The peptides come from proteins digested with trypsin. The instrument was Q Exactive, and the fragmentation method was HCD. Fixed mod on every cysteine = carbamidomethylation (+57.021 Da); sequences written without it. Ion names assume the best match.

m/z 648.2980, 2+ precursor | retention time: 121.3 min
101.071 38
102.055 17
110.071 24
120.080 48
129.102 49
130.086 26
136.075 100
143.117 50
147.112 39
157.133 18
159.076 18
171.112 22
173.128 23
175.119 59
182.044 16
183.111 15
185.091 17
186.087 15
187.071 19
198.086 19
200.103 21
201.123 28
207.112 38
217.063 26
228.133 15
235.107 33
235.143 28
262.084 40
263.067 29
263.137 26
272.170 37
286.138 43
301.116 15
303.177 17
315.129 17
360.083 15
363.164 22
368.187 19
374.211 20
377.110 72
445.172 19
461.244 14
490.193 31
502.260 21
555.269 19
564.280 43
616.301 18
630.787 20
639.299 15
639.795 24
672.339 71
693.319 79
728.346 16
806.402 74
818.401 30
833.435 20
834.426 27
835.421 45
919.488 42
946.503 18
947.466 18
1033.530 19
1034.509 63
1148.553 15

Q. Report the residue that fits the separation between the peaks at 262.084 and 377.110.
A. For a gap of 115.026, the match is aspartate (D), with residue mass 115.027.

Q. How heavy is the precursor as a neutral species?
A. That works out to 1294.581 Da: (m/z − 1.00728) × 2.

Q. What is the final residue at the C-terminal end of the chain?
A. K, lysine.

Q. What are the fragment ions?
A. imm E 102.055; y1-H2O 129.102; y1-NH3 130.086; y1 147.112; b2-CH4SO 198.086; b2 262.084; b3-NH3 360.083; b3 377.110; b4 490.193; y5 564.280; parent-CH4SO²⁺ 616.301; parent-H2O²⁺ 639.299; parent-H2O²⁺ M+1 639.795; y6 693.319; y7 806.402; y8 919.488; y9 1034.509; y10 1148.553

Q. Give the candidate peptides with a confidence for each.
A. M(+15.99)NDLIEGCSLK
Confidence in the match: very high

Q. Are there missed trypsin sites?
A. Missed sites: 0.